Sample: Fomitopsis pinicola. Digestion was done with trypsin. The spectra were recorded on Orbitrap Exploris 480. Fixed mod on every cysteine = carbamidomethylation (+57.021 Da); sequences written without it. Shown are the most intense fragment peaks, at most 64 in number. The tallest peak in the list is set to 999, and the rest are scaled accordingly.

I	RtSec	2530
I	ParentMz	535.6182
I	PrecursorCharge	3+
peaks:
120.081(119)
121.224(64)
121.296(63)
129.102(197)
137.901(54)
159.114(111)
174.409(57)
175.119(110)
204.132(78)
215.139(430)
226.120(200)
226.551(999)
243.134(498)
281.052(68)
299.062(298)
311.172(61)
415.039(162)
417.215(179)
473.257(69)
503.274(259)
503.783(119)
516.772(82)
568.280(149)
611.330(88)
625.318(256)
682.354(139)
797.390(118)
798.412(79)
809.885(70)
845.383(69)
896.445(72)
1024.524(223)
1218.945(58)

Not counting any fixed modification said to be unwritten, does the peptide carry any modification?
Negative.

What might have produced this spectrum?
LELPQGAVDAAHQAGK
Confidence: 99%

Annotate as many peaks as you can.
243.134 → b2
215.139 → a2
625.318 → y13^2
1024.524 → y11
129.102 → y1-H2O
417.215 → y13^3
568.280 → y12-NH3^2
682.354 → y7
797.390 → y8
611.330 → y6
204.132 → y2
896.445 → y9